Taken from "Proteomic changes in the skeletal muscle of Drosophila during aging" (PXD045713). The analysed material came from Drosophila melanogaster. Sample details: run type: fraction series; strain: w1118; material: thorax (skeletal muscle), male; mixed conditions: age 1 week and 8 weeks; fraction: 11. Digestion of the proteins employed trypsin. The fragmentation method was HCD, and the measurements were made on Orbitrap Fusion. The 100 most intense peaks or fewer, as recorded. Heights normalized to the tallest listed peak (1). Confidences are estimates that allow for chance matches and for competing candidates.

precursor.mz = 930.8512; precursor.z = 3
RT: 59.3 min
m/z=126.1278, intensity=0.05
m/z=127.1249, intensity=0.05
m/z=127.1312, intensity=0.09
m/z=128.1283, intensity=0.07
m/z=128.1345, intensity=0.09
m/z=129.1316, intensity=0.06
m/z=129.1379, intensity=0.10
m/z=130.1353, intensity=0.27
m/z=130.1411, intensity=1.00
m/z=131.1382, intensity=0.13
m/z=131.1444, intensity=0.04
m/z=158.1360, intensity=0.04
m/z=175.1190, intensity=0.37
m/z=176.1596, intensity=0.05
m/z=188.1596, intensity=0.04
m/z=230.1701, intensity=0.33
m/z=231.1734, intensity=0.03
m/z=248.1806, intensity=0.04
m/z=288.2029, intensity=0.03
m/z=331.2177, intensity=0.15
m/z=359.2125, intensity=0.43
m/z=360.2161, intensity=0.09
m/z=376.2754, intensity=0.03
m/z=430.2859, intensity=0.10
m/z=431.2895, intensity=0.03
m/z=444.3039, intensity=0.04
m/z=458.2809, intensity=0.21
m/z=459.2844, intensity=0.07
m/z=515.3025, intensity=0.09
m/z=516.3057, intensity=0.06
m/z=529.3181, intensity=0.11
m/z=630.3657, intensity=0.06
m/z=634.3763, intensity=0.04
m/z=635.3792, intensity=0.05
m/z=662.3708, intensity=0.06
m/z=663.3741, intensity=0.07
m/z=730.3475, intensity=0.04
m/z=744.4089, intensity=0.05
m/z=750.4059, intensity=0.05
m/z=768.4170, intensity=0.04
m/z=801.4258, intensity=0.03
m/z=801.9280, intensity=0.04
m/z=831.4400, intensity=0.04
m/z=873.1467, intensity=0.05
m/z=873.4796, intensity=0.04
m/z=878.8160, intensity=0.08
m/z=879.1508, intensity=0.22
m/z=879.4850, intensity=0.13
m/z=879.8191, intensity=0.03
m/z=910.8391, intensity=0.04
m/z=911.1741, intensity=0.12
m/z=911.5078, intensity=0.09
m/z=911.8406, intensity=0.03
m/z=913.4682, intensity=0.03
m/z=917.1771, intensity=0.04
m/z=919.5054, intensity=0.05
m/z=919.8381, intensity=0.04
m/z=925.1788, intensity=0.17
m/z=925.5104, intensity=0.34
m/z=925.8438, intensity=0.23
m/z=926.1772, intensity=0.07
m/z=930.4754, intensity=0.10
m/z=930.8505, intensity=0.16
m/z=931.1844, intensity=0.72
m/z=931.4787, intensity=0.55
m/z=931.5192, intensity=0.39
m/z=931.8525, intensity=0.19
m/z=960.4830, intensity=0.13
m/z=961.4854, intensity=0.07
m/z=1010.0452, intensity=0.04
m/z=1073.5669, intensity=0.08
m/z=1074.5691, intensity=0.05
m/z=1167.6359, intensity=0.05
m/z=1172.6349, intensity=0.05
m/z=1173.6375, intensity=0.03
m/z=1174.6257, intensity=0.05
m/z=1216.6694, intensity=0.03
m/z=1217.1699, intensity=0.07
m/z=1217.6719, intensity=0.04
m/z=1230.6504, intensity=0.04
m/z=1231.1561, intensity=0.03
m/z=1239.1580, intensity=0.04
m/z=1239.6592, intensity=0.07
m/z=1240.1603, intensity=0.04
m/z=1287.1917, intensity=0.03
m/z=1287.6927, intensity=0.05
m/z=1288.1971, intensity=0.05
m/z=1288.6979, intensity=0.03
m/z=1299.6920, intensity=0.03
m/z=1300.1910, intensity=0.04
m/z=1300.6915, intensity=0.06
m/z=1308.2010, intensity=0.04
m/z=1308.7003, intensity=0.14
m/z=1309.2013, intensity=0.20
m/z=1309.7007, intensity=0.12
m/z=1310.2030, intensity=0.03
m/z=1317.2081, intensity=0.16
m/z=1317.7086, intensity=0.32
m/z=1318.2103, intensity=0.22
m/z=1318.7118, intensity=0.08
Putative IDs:
* [+229.1629]-EVATNSELVQSGK[+229.1629]SEISELRR: 0.99
PTMs: a TMT 6/10/11-plex tag on the N-terminus and a TMT 6/10/11-plex tag on K13
Monoisotopic mass: 2789.5289 Da
Mass error: +1.0 ppm
Intensity explained: 49%
Bonds covered: 12 of 20
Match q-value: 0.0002
Observed mass: 2789.532 Da
Residues whose order the peaks leave open: Q10-E18
Assignments:
126.1278 → reporter
127.1249 → reporter
127.1312 → reporter
128.1283 → reporter
128.1345 → reporter
129.1316 → reporter
129.1379 → reporter
130.1353 → reporter
130.1411 → reporter
131.1382 → reporter
131.1444 → reporter
175.1190 → y1
230.1701 → intact tag
231.1734 → intact tag M+1
331.2177 → y2
359.2125 → b1
360.2161 → b1 M+1
430.2859 → a2
431.2895 → a2 M+1
444.3039 → y3
458.2809 → b2
459.2844 → b2 M+1
529.3181 → b3
630.3657 → b4
744.4089 → b5
831.4400 → b6
925.1788 → parent-NH3(3+)
925.5104 → parent-NH3(3+) M+1
925.8438 → parent-NH3(3+) M+2
926.1772 → parent-NH3(3+) M+3
930.8505 → parent(3+)
960.4830 → b7
961.4854 → b7 M+1
1073.5669 → b8
1074.5691 → b8 M+1
1172.6349 → b9
1173.6375 → b9 M+1
1216.6694 → y20(2+)
1217.1699 → y20(2+) M+1
1217.6719 → y20(2+) M+2